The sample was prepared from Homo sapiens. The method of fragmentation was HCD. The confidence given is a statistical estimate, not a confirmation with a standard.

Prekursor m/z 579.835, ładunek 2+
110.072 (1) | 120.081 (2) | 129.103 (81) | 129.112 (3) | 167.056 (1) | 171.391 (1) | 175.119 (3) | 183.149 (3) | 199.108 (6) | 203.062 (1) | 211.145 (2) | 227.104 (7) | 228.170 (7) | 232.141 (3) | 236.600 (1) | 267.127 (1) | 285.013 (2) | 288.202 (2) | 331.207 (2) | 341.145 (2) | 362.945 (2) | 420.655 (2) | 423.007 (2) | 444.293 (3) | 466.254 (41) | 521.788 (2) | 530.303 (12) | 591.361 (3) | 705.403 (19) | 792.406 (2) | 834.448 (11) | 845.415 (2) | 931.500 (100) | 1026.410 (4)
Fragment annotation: 175.119: y1, 232.141: y2, 331.207: y3, 444.293: y4, 591.361: y5, 705.403: y6, 834.448: y7, 931.500: y8, 466.254: y8^2, 530.303: y9^2, 228.170: b2, 521.788: y9-NH3^2, 211.145: b2-NH3, 199.108: int. PE-CO, 227.104: int. PE, 341.145: int. PEN, 120.081: imm(F), 129.112: imm(R)
Top candidate: VKPENFLVGR
Certainty: 0.99
Modified residues: none
Formula: C53H87N15O14
Intensity explained: 68%
Bond coverage: 9 of 9
Protein match: Casein kinase I isoform gamma-2 (CSNK1G2, P78368)
Location: 166-175
Organism: Homo sapiens
Precursor neutral mass: 1157.655 Da